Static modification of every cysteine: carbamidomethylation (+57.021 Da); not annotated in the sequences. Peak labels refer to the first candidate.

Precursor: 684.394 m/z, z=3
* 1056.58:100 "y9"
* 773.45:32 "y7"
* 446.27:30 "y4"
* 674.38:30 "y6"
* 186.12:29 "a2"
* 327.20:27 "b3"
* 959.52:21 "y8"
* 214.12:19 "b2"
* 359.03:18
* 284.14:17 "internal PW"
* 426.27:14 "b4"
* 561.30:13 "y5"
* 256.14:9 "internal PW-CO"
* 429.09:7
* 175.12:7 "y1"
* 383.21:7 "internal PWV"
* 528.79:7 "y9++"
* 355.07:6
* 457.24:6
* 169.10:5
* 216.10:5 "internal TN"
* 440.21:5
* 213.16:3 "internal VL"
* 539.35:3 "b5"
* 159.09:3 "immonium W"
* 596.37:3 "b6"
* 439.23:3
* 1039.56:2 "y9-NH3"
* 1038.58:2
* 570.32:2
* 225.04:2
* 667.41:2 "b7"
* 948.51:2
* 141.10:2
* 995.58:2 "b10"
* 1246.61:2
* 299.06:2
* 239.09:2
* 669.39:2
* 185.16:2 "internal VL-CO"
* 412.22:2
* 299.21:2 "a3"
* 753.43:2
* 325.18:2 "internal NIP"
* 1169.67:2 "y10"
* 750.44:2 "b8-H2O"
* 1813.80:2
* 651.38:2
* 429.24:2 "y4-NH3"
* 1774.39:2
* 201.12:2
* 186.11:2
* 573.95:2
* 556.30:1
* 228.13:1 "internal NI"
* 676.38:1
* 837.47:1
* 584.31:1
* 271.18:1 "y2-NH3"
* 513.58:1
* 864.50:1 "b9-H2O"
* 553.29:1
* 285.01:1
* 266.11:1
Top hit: NVLVLGATNIPWVLDSAIR [99%]
Formula: C94H155N25O26; Measured neutral mass: 2050.160 Da

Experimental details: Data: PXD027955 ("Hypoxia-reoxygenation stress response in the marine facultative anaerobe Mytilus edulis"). The biological source of the sample is Mytilus edulis. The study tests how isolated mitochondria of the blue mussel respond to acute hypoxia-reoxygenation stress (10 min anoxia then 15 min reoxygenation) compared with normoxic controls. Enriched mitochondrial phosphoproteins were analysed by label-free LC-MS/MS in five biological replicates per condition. Conditions of this sample: material: digestive gland mitochondria; extract: phosphoprotein enrichment; treatment: normoxic control. Protease for the digest: trypsin. MS/MS acquired on Q Exactive.